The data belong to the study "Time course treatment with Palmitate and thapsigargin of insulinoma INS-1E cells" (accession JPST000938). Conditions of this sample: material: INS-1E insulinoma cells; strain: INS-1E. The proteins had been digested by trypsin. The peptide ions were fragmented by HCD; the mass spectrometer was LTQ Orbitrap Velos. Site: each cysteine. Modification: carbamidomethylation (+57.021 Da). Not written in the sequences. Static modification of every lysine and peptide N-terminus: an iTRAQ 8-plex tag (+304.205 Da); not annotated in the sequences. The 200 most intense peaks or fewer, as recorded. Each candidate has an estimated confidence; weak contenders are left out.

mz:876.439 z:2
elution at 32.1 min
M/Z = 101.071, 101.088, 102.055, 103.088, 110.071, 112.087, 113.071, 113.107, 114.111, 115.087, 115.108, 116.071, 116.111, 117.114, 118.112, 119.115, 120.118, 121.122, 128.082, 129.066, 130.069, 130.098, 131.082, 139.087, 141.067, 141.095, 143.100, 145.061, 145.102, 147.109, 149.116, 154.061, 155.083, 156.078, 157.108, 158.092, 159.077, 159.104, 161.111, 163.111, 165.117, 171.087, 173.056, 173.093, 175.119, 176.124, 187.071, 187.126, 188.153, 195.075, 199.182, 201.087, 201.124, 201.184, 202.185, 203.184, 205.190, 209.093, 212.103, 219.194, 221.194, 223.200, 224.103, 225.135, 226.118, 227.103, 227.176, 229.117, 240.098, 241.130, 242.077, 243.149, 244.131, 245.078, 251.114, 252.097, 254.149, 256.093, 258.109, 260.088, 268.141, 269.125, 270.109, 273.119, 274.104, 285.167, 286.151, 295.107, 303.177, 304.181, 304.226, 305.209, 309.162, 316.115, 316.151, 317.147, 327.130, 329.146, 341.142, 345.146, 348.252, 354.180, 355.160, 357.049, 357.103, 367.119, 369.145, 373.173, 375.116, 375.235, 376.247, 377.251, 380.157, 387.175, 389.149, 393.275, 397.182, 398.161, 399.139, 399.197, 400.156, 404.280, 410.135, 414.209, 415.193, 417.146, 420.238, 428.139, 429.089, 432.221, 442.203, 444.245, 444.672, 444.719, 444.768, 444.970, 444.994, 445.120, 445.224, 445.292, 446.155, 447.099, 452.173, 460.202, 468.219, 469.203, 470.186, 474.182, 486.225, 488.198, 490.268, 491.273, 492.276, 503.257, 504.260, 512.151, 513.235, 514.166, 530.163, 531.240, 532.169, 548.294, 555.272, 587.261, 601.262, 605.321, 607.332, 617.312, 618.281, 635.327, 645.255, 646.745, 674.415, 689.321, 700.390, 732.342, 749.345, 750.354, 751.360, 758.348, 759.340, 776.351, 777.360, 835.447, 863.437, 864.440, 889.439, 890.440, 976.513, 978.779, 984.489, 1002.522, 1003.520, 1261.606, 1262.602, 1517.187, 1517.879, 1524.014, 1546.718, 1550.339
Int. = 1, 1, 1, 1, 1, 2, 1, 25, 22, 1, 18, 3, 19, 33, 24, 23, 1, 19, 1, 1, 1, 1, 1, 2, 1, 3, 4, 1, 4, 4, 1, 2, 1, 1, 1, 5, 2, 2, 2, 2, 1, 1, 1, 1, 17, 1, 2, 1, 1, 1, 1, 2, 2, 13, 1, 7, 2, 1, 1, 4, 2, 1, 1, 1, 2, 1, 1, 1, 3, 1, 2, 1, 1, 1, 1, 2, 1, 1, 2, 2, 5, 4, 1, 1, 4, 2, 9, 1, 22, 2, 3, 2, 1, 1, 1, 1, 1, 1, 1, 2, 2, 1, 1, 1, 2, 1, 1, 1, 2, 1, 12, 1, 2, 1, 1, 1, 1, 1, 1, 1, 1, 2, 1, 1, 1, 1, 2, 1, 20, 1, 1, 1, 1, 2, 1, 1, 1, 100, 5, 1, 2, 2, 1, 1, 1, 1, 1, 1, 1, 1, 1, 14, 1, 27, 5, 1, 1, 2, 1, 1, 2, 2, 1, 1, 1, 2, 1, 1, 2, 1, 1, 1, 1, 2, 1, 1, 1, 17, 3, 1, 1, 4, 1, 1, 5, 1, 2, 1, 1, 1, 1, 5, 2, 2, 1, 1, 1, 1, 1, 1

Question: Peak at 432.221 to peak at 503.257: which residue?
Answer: The peaks are 71.036 apart, matching alanine (A) with residue mass 71.037.

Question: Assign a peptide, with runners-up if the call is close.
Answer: ADGSDLISADAEQR
ID confidence: 99%
Lower-ranked matches: -

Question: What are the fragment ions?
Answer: reporter ion (117.114), y4 (503.257), reporter ion (113.107), reporter ion (118.112), reporter ion (119.115), reporter ion (114.111), y2 (303.177), reporter ion (121.122), reporter ion (116.111), reporter ion (115.108), y1 (175.119), b5 (750.354), b2 (491.273), b1 (376.247), y2-NH3 (286.151), y1-NH3 (158.092), y8++ (445.224), b6 (863.437), y9 (1002.522), y4 M+1 (504.260), internal-SAD (274.104), y7 (776.351), b5 M+1 (751.360), y2 M+1 (304.181), whole tag (305.209), internal-DGS-H2O (242.077), internal-DGSD (375.116), imm. R-NH3 (112.087), a1 (348.252), y5 (618.281), internal-DGS (260.088), y12 (1261.606), y8 (889.439), internal-ADA (258.109), b3 (548.294), y2-H2O (285.167), y9 M+1 (1003.520), y6 (689.321), internal-SADA (345.146), y1-H2O (157.108), b6 M+1 (864.440), b2 M+1 (492.276), b5-H2O (732.342), imm. Q (101.071), y3 (432.221), internal-GSDL (373.173), a6 (835.447), y5-NH3 (601.262), y4-NH3 (486.225), y7-NH3 (759.340), y7 M+1 (777.360), b4 (635.327), y1 M+1 (176.124), y12 M+1 (1262.602), imm. E (102.055), y7-H2O (758.348), reporter ion (120.118), internal-AEQ (329.146), b7 (976.513), y8 M+1 (890.440), b4-H2O (617.312), b1 M+1 (377.251), internal-DAE (316.115), a4 (607.332), internal-SAD-H2O (256.093), internal-SDL (316.151), y3-H2O (414.209), y3-NH3 (415.193)